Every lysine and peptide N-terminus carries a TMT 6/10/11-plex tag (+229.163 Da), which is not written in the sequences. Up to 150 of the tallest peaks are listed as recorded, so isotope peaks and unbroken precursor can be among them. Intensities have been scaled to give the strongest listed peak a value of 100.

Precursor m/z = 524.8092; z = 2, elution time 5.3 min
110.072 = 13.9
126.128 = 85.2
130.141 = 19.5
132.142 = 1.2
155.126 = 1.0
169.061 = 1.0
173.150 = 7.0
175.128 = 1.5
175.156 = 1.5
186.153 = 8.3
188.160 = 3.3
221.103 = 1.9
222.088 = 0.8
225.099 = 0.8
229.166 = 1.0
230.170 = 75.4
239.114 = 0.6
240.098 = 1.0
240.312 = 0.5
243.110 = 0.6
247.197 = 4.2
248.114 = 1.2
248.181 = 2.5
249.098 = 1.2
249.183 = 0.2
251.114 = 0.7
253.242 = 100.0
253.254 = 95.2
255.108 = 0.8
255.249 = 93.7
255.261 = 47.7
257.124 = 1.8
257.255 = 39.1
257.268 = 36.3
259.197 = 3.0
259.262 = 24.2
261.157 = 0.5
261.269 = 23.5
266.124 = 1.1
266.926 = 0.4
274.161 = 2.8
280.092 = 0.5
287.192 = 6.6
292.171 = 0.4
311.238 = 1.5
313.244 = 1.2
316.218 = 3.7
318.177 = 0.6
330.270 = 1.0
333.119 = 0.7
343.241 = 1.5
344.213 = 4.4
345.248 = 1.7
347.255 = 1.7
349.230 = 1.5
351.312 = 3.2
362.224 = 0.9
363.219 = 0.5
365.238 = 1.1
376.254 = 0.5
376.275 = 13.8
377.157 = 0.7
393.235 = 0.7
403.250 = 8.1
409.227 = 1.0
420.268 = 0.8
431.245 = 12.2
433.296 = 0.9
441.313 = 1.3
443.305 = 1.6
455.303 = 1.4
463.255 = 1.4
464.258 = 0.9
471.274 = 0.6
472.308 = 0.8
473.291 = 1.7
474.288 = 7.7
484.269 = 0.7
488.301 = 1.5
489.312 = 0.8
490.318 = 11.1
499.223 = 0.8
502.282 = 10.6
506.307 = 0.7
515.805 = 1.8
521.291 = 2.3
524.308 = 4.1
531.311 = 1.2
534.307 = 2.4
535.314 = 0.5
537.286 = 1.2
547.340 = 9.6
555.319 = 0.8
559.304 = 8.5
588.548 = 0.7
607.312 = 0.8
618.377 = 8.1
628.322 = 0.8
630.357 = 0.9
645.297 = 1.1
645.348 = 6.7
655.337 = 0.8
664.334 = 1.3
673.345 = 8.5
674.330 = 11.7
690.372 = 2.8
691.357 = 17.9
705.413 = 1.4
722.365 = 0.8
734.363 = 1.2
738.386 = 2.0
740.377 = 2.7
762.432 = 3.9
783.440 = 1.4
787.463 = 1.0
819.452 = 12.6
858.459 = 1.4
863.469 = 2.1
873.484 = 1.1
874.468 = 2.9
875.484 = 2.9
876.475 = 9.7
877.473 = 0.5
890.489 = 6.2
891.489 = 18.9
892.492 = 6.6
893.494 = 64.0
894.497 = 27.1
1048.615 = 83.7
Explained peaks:
126.128: reporter
130.141: reporter
230.170: intact tag
259.197: a1+
287.192: b1+
316.218: a2+
344.213: b2+
376.275: y1+
403.250: a3+
431.245: b3+
472.308: y2-H2O+
473.291: y2-NH3+
474.288: a4+
484.269: b4-H2O+
490.318: y2+
502.282: b4+
515.805: precursor-H2O++
531.311: a5+
547.340: y3+
559.304: b5+
618.377: y4+
645.348: a6+
655.337: b6-H2O+
673.345: b6+
705.413: y5+
762.432: y6+
1048.615: precursor+
Potential peptides:
#1 GGSAGNK, probability 0.90
PTMs: only the fixed ones | Elemental formula: C38[13C]8H79N11[15N]2O14 | Monoisotopic mass: 1047.6079 Da | Matched intensity: 34% | Cleavages seen: 6 of 6 | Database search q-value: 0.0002 | Source protein: 60S ribosomal protein L23A (KIW84_031938, A0A9D4W3X7) | Protein positions: 7-13 | Measured neutral mass: 1047.604 Da | Order not shown by the fragments: none

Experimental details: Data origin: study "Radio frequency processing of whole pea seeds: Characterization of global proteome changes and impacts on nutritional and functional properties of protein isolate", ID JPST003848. This one is from Lathyrus oleraceus subsp. oleraceus. Sample details: material: seed protein isolate. Digestion protease: trypsin. Tandem mass spectra were obtained on Q Exactive.